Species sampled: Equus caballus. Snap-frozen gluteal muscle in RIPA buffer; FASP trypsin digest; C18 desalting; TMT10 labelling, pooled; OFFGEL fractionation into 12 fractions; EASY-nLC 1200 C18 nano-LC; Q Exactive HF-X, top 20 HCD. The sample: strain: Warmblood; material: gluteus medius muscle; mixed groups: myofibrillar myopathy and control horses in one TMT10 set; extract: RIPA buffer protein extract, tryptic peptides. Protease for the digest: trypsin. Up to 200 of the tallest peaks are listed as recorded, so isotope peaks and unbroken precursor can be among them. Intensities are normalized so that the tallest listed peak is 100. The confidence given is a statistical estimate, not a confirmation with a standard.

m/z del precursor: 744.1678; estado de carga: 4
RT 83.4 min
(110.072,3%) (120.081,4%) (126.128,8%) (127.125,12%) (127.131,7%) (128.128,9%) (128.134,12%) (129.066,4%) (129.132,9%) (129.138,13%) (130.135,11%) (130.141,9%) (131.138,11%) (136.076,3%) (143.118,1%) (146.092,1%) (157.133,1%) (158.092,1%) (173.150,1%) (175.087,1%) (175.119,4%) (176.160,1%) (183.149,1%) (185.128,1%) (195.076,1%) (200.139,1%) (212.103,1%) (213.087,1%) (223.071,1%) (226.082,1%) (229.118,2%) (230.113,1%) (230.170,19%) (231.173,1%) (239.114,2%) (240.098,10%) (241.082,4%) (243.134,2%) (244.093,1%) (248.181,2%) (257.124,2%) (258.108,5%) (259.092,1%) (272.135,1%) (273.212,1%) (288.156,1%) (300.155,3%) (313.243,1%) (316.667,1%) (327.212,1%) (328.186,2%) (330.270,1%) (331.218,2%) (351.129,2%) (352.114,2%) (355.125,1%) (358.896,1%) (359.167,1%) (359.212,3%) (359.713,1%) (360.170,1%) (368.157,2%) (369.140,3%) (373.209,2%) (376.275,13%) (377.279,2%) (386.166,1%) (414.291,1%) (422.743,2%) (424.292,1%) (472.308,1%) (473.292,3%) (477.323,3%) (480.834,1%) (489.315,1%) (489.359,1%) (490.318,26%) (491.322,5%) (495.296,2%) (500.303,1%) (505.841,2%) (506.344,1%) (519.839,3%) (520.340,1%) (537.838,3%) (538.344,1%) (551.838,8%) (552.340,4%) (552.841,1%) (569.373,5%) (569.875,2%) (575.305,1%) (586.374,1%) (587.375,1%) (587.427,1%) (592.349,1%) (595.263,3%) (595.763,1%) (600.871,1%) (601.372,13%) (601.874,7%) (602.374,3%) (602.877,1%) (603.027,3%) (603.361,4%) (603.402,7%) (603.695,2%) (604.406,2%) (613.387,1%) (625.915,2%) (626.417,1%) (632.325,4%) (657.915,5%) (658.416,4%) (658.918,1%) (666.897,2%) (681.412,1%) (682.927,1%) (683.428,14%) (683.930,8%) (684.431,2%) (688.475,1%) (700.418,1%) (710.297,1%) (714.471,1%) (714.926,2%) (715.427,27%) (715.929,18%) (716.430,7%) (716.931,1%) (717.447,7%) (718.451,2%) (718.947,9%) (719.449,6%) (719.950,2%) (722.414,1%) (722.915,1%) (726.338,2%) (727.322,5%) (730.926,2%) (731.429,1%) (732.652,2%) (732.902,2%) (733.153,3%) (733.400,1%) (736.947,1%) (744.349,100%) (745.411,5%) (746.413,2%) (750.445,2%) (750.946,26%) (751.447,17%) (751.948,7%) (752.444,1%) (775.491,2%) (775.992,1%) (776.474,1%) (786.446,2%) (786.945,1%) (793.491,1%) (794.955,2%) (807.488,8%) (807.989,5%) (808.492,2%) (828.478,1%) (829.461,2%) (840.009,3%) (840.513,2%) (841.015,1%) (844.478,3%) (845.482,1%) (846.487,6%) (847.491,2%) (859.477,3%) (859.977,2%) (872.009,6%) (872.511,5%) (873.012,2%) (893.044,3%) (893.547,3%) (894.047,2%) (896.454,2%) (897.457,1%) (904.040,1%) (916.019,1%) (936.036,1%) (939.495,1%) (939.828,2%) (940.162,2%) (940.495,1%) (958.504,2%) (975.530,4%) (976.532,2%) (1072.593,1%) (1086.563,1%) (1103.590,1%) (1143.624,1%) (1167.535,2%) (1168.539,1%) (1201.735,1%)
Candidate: [TMT6plex]-K[TMT6plex]TPM[Oxidation]GIVLDALEQQEENINK[TMT6plex] (0.99)
Calculated mass: 2972.6461 Da | Intensity explained: 56% | From protein: PRA1 family protein (ARL6IP5, K9KB55) | Protein positions: 159-178 | Precursor neutral mass: 2972.642 Da | Order not shown by the fragments: P3-G5
Fragment matches: y1 at 376.28 | y2 at 490.32 | y3 at 603.40 | y4 at 717.45 | y5 at 846.49 | y6 at 975.53 | y7 at 1103.59 | b1 at 587.43 | b2 at 688.48 | b5^2 at 495.30 | b6^2 at 551.84 | b7 at 1201.74 | b7^2 at 601.37 | b8^2 at 657.92 | b9^2 at 715.43 | b10^2 at 750.95 | b11^2 at 807.49 | b12^2 at 872.01 | b13^2 at 936.04 | y2-18 at 472.31 | y2-17 at 473.29 | y3-17 at 586.37 | y4-17 at 700.42 | y5-18 at 828.48 | y5-17 at 829.46 | y6-17 at 958.50 | y7-17 at 1086.56 | internal AL-28 at 157.13 | internal AL at 185.13 | internal EN-18 at 226.08 | internal LD at 229.12 | internal EQ-28 at 230.11 | internal EQ-18 at 240.10 | internal EE-18 at 241.08 | internal LE at 243.13 | internal EN at 244.09 | internal QQ at 257.12 | internal EQ at 258.11 | internal EE at 259.09 | internal LDA at 300.16 | internal VLD at 328.19 | internal EQQ-18 at 368.16 | internal EQQ at 386.17 | tag ion at 230.17 | reporter at 126.13 | reporter at 127.13 | reporter at 127.13 | reporter at 128.13 | reporter at 128.13 | reporter at 129.13 | reporter at 129.14 | reporter at 130.14 | reporter at 130.14 | reporter at 131.14 | tag ion isotope at 231.17 | y1 isotope at 377.28 | y2 isotope at 491.32 | b6^2 isotope at 552.34 | b6^2 2nd isotope at 552.84 | b7^2 isotope at 601.87 | b7^2 2nd isotope at 602.37 | b7^2 3rd isotope at 602.88 | y3 isotope at 604.41 | b8^2 isotope at 658.42 | b8^2 2nd isotope at 658.92 | b9^2 isotope at 715.93 | b9^2 2nd isotope at 716.43 | b9^2 3rd isotope at 716.93 | y4 isotope at 718.45 | b10^2 isotope at 751.45 | b10^2 2nd isotope at 751.95 | b10^2 3rd isotope at 752.44 | b11^2 isotope at 807.99 | b11^2 2nd isotope at 808.49 | y5 isotope at 847.49 | b12^2 isotope at 872.51 | b12^2 2nd isotope at 873.01 | y6 isotope at 976.53